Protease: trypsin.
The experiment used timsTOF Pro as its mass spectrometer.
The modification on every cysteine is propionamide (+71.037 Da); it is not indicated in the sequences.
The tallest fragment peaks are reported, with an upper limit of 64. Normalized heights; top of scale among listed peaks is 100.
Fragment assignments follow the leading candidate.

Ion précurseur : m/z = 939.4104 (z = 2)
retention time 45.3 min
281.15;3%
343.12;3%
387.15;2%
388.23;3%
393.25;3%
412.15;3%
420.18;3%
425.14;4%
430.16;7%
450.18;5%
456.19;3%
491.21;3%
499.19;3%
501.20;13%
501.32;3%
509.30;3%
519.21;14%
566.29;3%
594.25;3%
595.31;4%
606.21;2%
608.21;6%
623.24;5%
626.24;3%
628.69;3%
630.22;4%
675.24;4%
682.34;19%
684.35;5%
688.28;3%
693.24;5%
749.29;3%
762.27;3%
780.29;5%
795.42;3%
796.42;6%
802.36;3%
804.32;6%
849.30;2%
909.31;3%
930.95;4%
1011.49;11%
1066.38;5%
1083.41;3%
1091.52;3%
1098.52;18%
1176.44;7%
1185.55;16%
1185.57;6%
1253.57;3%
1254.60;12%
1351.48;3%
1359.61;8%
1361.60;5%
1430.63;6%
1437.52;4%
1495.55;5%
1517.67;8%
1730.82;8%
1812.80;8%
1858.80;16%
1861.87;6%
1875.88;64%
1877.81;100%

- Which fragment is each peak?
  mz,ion
393.25,y3 +FVK
595.31,y5 +DS
682.34,y6 +S
795.42,y7 +I
1011.49,y9 +SE
1098.52,y10 +S
1185.57,y11 +S
1359.61,y12 +C
1430.63,y13 +A
1517.67,y14 +S
519.21,b6
693.24,b7 +C
780.29,b8 +S
1083.41,b11 +SSE
343.12,b4-H2O
430.16,b5-H2O
501.20,b6-H2O
675.24,b7-H2O
762.27,b8-H2O
849.30,b9-H2O
491.21,a6
1877.81,precursor

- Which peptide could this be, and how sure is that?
  SSDASACSSSEISDSFVK [99%]

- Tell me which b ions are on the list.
  b6, b7, b8 and b11.